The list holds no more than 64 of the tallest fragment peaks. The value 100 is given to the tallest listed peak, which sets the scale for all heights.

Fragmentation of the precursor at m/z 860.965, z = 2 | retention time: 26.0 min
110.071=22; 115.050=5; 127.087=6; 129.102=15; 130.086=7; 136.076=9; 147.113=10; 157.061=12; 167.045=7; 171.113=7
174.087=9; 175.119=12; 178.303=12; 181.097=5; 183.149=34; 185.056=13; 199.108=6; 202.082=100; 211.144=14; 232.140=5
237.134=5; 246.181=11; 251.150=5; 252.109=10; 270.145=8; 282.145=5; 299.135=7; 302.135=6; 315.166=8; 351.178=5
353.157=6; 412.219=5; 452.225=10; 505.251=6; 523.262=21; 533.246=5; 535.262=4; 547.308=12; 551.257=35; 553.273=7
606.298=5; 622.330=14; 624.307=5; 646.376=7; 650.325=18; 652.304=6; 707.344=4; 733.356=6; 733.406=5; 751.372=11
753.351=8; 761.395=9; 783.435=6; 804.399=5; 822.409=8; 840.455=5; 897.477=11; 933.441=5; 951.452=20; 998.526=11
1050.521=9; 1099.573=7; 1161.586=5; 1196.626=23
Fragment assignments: immonium H (110.071), y1-H2O (129.102), y1-NH3 (130.086), y1 (147.113), a2 (174.087), b2-NH3 (185.056), b2 (202.082), y2 (246.181), GGH internal (252.109), TAE internal (302.135), b3 (315.166), GGHV internal (351.178), TGGH internal (353.157), b4 (412.219), y5 (547.308), PTTGGH internal (551.257), y6 (646.376), y7 (783.435), y8 (840.455), y9 (897.477), y10 (998.526), y11 (1099.573), y12 (1196.626)
Best hit: SNIPLPTTGGHVTAEVK (99%)
Modifications: none
Chemical formula: C75H125N21O25
Bond coverage: 13 of 16
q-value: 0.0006
Protein: Filamin-A (O3P69_013002, A0AAW0TTV3)
Species: Scylla paramamosain
Measured neutral mass: 1719.915 Da

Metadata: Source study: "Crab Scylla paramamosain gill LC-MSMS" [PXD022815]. Sampled organism(s): Scylla paramamosain. Digestion was done with trypsin. Peptides were fragmented with HCD and the spectra were recorded on Orbitrap Fusion Lumos.